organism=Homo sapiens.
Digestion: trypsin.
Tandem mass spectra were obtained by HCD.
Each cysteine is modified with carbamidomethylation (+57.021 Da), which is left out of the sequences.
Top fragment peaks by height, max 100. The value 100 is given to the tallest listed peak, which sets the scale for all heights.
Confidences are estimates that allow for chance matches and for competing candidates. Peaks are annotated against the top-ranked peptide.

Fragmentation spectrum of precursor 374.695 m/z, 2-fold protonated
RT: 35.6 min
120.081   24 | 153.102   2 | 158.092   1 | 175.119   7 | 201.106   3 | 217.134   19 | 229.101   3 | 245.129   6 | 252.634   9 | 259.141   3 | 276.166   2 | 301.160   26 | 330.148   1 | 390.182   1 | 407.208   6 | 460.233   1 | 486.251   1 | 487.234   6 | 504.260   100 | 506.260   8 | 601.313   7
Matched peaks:
  175.12 y1 +R
  276.17 y2 +T
  407.21 y3 +M
  504.26 y4 +P
  252.63 y4(2+)
  601.31 y5 +P
  301.16 y5(2+)
  245.13 b2 +FP
  158.09 y1-NH3
  259.14 y2-NH3
  390.18 y3-NH3
  486.25 y4-H2O
  487.23 y4-NH3
  217.13 a2
  201.11 int(PM-CO)
  229.10 int(PM)
  330.15 int(PMT)
  120.08 imm. F
Call: FPPMTR
Confidence in the match: firm
Mods: none | Molecular formula: C34H53N9O8S | Theoretical neutral mass: 747.3738 Da | Explained intensity: 95% | Bond coverage: 5 of 5 | Source protein: Nuclear protein AMMECR1 (AMMECR1, Q9Y4X0) | Residues: 202-207 | Observed mass: 747.375 Da